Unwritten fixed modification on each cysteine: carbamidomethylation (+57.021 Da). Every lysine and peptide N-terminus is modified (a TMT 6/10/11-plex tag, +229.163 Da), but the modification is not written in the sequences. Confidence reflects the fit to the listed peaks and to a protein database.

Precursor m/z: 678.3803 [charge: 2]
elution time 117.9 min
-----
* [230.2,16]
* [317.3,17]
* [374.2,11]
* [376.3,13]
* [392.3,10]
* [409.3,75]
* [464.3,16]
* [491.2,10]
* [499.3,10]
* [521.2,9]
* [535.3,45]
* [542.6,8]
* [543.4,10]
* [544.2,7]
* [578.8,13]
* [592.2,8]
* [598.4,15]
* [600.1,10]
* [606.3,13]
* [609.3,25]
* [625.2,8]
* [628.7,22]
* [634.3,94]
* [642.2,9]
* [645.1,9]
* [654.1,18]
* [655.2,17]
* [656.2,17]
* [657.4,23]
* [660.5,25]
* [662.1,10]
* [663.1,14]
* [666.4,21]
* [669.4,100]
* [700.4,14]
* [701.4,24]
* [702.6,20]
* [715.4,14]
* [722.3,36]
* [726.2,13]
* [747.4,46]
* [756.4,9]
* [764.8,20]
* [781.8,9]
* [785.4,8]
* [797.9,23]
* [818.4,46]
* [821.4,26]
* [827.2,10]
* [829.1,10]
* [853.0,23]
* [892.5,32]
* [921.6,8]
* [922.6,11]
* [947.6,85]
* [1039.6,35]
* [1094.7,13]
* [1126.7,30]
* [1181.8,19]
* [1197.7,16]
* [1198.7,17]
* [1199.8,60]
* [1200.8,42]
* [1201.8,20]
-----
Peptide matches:
1. SFAVIAEFSR | 99%
Mods: only the fixed ones
Chemical formula: C60[13C]4H99N14[15N]O17
Theoretical neutral mass: 1354.7448 Da
Explained intensity: 49%
Cleavages seen: 8 of 9
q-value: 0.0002
Protein: CNH domain-containing protein (PAPYR_4452, A0ABQ8UPQ9)
Annotated peaks:
- 669.4: precursor-H2O++
- 634.3: b4
- 947.6: b7
- 409.3: y3
- 818.4: b6
- 747.4: b5
- 535.3: b3
- 722.3: y6
- 1039.6: y9
- 892.5: y8
- 821.4: y7
- 609.3: y5
- 317.3: b1
- 464.3: b2
- 606.3: a4
- 1094.7: b8
- 521.2: y4-NH3
- 592.2: y5-NH3

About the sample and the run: Species: Paratrimastix pyriformis. Proteins were proteolysed with trypsin. Spectra from Orbitrap Fusion, fragmentation method CID. Low-resolution MS/MS; allow 0.5 m/z on fragment masses.